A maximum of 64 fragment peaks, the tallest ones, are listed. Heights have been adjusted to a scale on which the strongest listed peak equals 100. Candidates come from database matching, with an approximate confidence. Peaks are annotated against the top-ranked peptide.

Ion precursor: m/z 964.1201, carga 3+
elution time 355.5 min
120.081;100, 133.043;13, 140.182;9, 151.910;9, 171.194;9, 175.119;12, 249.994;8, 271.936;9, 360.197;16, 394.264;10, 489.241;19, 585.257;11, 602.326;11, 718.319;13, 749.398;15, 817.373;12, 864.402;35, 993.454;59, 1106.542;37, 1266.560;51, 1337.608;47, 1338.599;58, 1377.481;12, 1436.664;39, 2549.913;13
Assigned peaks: 175.119 = y1 +R, 360.197 = y3 +NA, 489.241 = y4 +E, 602.326 = y5 +I, 749.398 = y6 +F, 993.454 = y8 +ED, 1106.542 = y9 +L, 1266.560 = y10 +C(cam), 1337.608 = y11 +A, 1436.664 = y12 +V, 718.319 = b6, 817.373 = b7 +V, 120.081 = Imm-F, 133.043 = Imm-C(cam)
Putative peptide: EC(cam)ESVLVNDFFLVAC(cam)LEDFIENAR isolated at M+1
Probability: 0.90
Matched intensity: 71%; Bonds covered: 12 of 23; Order not fixed by the main ion series: E1-L6, N8-L12, E17-D18, N22-A23

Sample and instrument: The sample under study is from Homo sapiens. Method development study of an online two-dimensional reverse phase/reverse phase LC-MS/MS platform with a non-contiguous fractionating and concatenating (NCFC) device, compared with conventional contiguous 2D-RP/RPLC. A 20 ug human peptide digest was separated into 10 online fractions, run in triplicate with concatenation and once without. Protease: trypsin. The technique used to fragment the peptides was HCD.